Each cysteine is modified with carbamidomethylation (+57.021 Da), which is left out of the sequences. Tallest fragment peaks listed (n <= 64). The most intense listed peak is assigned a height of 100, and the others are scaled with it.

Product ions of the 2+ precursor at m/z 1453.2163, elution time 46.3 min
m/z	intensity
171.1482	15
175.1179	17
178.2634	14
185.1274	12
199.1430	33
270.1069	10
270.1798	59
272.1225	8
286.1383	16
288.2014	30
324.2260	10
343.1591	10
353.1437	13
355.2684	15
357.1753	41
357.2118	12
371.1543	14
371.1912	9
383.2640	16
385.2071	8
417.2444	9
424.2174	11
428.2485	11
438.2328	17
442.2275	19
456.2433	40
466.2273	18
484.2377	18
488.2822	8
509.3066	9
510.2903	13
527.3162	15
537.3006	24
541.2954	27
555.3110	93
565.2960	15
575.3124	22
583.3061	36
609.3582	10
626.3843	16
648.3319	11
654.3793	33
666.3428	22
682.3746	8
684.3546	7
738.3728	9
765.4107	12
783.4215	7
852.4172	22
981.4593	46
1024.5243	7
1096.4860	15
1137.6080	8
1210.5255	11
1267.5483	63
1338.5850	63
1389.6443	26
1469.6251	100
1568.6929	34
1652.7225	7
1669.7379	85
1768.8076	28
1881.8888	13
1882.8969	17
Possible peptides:
  VVALGDVPDGTLVTVMAGNDENYSAELR: 99%
Modifications: none; Formula: C124H201N33O45S; Monoisotopic mass: 2904.4175 Da; Precursor mass error: +0.2 ppm; Bond coverage: 22 of 27; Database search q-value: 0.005; Source protein: Runt-related transcription factor 1 (RUNX1, Q01196); Protein positions: 91-118; Species: Homo sapiens; Neutral mass: 2904.418 Da
Fragment matches: [(175.1179, "y1"), (288.2014, "y2"), (417.2444, "y3"), (488.2822, "y4"), (575.3124, "y5"), (738.3728, "y6"), (852.4172, "y7"), (981.4593, "y8"), (1096.4860, "y9"), (1210.5255, "y10"), (1267.5483, "y11"), (1338.5850, "y12"), (1469.6251, "y13"), (1568.6929, "y14"), (1669.7379, "y15"), (1768.8076, "y16"), (1881.8888, "y17"), (199.1430, "b2"), (270.1798, "b3"), (383.2640, "b4"), (555.3110, "b6"), (654.3793, "b7"), (1024.5243, "b11"), (1137.6080, "b12"), (1652.7225, "y15-NH3"), (537.3006, "b6-H2O"), (171.1482, "a2"), (355.2684, "a4"), (527.3162, "a6"), (626.3843, "a7"), (185.1274, "int(AL)"), (270.1069, "int(PDG)"), (272.1225, "int(GDV)"), (286.1383, "int(LGD)"), (357.1753, "int(ALGD)"), (371.1543, "int(PDGT)"), (385.2071, "int(LGDV)"), (484.2377, "int(PDGTL)"), (583.3061, "int(PDGTLV)"), (1882.8969, "y17 M+1")]

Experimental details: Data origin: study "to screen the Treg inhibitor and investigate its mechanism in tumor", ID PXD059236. Organism(s): Homo sapiens. Sample details: strain: HEK293T expressing RUNX1-Clu-Myc; genotype: overexpression of RUNX1-Clu-Myc; treatment: MG132 then Lanatoside C; dose: MG132 5 µM; time: MG132 1 h, then Lanatoside C 6 h. The protein sample was treated with trypsin for digestion. Spectra were recorded on Orbitrap Fusion Lumos using HCD fragmentation.